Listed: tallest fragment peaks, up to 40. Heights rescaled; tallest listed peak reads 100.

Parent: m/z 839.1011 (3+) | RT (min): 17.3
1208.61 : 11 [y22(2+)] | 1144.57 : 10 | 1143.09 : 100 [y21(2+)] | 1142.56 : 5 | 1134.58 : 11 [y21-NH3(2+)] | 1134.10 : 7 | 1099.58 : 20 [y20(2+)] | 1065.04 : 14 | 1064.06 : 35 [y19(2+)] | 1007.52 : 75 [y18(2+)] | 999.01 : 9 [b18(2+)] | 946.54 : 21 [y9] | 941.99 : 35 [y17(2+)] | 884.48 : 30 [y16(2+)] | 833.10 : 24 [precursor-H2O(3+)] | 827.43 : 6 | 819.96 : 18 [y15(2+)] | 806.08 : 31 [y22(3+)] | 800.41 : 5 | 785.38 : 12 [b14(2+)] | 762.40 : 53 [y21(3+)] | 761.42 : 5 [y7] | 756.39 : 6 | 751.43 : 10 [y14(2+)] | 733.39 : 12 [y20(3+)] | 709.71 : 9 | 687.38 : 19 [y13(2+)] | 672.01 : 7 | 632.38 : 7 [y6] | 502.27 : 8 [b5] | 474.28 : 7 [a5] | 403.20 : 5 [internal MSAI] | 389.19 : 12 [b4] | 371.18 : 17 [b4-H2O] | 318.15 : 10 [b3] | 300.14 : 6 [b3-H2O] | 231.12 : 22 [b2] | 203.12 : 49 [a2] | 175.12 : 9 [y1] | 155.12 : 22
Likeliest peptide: VMSAIMDEHKGRVDGKELSSAVR 0.99
PTMs: none
Chemical formula: C104H179N33O35S2
Precursor error: +5.2 ppm
Intensity explained: 88%
Cleavages seen: 15 of 22
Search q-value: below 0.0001
Protein match: GatB/Yqey family protein (DVU_1791, Q72B47)
Location: 121-143
Precursor neutral mass: 2514.281 Da
Stretches of unproven order: G11-D14, G15-K16, S19-V22

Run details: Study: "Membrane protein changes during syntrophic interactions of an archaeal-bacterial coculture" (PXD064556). The study covers Nitratidesulfovibrio vulgaris str. Hildenborough and Methanococcus maripaludis S2. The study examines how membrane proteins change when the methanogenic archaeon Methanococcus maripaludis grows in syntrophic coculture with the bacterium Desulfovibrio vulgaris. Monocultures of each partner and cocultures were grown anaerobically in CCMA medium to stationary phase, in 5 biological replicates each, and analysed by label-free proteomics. The sample: material: whole cells; medium: CCMA medium, anaerobic, 37 °C; time: stationary phase. The proteins had been digested by trypsin. For these measurements the instrument was Orbitrap Exploris 480 and fragmentation was done by HCD.